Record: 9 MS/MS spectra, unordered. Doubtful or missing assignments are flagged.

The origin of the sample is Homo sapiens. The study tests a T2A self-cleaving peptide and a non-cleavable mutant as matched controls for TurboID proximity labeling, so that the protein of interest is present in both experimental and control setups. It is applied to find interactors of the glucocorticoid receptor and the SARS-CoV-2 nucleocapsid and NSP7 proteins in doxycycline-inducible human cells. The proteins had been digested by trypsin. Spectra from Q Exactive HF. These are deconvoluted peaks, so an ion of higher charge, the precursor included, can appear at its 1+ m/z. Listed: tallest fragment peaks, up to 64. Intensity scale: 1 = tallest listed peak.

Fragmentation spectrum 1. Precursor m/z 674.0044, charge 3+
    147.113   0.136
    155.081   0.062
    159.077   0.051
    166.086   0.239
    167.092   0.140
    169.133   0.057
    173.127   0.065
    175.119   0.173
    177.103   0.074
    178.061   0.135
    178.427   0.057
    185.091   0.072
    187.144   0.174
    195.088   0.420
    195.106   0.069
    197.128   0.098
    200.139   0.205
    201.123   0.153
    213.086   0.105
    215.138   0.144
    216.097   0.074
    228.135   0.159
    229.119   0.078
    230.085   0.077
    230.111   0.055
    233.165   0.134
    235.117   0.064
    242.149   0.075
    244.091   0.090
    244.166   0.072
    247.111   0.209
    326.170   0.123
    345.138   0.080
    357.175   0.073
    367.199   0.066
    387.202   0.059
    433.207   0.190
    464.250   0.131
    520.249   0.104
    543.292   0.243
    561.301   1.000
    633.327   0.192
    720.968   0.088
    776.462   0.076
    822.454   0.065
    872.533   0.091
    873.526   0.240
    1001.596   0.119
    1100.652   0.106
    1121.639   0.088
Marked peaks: 147.11 y1 | 367.20 y3 | 464.25 y4 | 561.30 y5 | 195.09 b2 | 520.25 b5 | 633.33 b6 | 167.09 a2 | 326.17 internal PDL
First choice: GHPDLIM(ox)GFNTFLPPGYK
How sure: 0.90
Calculated monoisotopic mass: 2018.9924 Da | Measured neutral mass: 2018.991 Da

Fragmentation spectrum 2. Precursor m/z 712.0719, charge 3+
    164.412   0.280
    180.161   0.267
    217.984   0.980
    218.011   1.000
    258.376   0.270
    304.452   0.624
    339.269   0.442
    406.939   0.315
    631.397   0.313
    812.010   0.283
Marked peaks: 631.40 b5
First choice: RFILTILNMVFNLFQHK
How sure: 0.60
Measured neutral mass: 2133.194 Da

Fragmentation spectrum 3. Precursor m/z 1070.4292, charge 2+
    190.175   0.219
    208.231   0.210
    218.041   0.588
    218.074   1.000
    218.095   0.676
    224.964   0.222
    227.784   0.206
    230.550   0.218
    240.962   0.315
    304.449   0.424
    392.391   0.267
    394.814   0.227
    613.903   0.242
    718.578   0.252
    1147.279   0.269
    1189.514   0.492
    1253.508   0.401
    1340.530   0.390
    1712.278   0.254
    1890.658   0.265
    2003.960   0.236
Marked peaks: 1253.51 y11 | 1340.53 y12 | 1189.51 y11-CH4SO
First choice: DEGGSPEGASPSTASEM(ox)EEEK
How sure: 0.60
Measured neutral mass: 2138.844 Da

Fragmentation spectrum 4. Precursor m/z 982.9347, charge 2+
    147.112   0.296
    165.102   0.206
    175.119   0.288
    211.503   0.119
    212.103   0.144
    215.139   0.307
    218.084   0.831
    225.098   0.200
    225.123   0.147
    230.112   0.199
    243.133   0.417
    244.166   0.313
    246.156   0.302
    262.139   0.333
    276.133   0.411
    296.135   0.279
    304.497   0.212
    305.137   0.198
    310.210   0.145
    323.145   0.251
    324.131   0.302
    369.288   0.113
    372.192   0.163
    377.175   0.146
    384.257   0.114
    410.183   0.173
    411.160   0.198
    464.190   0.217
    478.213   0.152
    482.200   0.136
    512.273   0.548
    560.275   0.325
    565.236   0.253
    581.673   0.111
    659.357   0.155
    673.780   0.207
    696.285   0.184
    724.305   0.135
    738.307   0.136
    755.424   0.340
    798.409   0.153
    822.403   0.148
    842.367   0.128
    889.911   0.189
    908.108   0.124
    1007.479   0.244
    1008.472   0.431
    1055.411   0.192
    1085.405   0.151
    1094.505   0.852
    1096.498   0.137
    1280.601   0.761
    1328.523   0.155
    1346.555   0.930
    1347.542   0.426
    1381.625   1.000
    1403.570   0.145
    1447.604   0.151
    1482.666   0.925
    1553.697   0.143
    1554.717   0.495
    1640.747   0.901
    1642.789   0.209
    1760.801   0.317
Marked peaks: 147.11 y1 | 262.14 y2 | 478.21 y4 | 696.29 y6 | 1055.41 y9 | 1346.56 y12 | 673.78 y12 2+ | 1447.60 y13 | 724.31 y13 2+ | 243.13 b2 | 225.12 b2-H2O | 372.19 b3-H2O | 215.14 a2
First choice: ELFQTPGHTEESMTDDK
How sure: 0.99
Calculated monoisotopic mass: 1963.8469 Da | Measured neutral mass: 1963.855 Da

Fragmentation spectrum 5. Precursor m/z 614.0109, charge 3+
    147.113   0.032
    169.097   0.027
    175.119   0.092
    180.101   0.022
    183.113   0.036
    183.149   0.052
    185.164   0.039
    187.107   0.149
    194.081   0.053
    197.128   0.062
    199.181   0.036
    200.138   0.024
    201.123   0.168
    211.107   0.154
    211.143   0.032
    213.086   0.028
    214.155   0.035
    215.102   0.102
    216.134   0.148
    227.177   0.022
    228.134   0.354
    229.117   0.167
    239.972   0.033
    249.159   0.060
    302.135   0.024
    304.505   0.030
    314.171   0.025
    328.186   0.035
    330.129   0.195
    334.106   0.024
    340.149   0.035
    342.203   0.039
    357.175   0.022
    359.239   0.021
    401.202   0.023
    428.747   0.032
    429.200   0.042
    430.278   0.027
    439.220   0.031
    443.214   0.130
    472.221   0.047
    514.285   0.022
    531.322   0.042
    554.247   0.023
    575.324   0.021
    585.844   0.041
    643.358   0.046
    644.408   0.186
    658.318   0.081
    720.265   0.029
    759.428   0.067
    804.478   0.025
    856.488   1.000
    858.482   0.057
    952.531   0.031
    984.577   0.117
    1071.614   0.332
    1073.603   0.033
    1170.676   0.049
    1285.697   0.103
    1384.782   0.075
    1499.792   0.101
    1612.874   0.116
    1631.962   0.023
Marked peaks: 147.11 y1 | 1384.78 y11 | 228.13 b2 | 211.11 b2-NH3 | 439.22 b4-NH3 | 200.14 a2
First choice: NLLDHLTRM(ox)RSNLLK
How sure: 0.90
Calculated monoisotopic mass: 1839.0149 Da | Measured neutral mass: 1839.011 Da

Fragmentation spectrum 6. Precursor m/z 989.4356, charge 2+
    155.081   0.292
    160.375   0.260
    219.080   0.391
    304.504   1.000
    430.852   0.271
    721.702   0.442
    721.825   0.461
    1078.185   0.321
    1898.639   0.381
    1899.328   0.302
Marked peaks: 219.08 b2 | 155.08 b2-CH4SO
First choice: M(ox)AWM(ox)TSDVFEQWMRK
How sure: 0.35
Also possible: M(ox)AWMTSDVFEQWM(ox)RK (prob. 0.20)
These differ only in where the modification sits.
Measured neutral mass: 1976.857 Da

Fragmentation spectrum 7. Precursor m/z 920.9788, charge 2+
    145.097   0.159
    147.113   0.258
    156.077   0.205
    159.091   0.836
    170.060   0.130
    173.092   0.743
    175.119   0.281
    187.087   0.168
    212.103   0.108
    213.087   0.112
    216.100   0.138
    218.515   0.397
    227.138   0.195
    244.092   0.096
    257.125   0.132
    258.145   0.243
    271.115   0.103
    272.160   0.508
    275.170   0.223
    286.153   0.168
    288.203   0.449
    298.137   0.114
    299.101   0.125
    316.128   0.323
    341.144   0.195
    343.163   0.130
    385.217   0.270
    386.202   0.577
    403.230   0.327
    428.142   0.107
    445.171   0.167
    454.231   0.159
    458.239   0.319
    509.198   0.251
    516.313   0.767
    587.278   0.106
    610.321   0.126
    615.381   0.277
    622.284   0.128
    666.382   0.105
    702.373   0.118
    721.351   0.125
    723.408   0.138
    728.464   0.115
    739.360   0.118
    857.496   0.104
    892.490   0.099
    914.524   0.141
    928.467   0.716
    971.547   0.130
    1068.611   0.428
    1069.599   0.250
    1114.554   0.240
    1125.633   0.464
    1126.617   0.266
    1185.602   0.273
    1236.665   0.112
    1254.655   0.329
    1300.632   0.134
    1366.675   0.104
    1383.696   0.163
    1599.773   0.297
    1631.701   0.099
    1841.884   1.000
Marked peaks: 147.11 y1 | 275.17 y2 | 403.23 y3 | 516.31 y4 | 615.38 y5 | 728.46 y6 | 857.50 y7 | 914.52 y8 | 971.55 y9 | 1068.61 y10 | 1125.63 y11 | 1254.66 y12 | 1383.70 y13 | 173.09 b2 | 272.16 b3 | 458.24 b4 | 587.28 b5 | 258.15 y2-NH3 | 385.22 y3-H2O | 386.20 y3-NH3 | 1236.67 y12-H2O | 1366.68 y13-NH3 | 145.10 a2 | 212.10 internal GPG | 244.09 internal GGE | 257.13 internal QQ | 286.15 internal VW | 316.13 internal WE | 341.14 internal EGPG | 445.17 internal WEE | 454.23 internal PGGEL | 159.09 imm(W)
First choice: TAVWEEGPGGELVIQQK
How sure: 0.99
Calculated monoisotopic mass: 1839.9367 Da | Measured neutral mass: 1839.943 Da

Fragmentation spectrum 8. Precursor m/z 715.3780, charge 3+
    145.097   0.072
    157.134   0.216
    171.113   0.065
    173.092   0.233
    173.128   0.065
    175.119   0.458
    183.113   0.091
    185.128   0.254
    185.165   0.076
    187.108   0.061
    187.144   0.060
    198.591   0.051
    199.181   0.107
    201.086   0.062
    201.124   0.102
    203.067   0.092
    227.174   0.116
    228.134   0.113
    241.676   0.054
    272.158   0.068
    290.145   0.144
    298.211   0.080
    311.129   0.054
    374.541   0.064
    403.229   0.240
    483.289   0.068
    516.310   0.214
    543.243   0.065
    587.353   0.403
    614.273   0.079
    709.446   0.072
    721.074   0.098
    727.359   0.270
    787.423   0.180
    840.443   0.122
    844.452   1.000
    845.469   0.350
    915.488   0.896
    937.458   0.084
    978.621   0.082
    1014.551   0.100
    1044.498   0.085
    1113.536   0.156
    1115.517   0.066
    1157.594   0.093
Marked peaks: 175.12 y1 | 844.45 y15 2+ | 185.13 b2 | 272.16 b3 | 727.36 b9 | 840.44 b10 | 157.13 a2
First choice: LASGQAAGALERAM(ox)DELLRR
How sure: 0.90
Calculated monoisotopic mass: 2143.1168 Da | Measured neutral mass: 2143.112 Da

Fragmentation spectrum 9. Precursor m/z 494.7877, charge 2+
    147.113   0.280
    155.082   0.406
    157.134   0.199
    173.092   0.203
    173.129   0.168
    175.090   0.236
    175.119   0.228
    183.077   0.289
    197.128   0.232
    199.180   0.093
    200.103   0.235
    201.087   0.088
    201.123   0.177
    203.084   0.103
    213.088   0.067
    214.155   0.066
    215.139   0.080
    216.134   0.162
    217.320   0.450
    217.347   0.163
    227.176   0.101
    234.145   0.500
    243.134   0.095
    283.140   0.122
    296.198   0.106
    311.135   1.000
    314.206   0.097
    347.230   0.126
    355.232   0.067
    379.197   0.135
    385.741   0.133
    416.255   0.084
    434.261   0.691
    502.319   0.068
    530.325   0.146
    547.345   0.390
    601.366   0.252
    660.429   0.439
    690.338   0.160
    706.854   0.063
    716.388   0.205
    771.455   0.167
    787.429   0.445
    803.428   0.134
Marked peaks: 147.11 y1 | 234.15 y2 | 347.23 y3 | 434.26 y4 | 547.35 y5 | 660.43 y6 | 201.09 b2 | 216.13 y2-H2O | 416.26 y4-H2O | 771.46 y7-NH3 | 385.74 y7-H2O 2+ | 183.08 b2-H2O | 311.14 b3-H2O | 173.09 a2 | 173.13 internal LS-CO | 199.18 internal LL-CO | 200.10 internal AQ | 201.12 internal LS | 227.18 internal LL | 296.20 internal LLS-H2O | 314.21 internal LLS | 355.23 internal QLL
First choice: EAQLLSLSK
How sure: 0.99
Calculated monoisotopic mass: 987.5601 Da | Measured neutral mass: 987.561 Da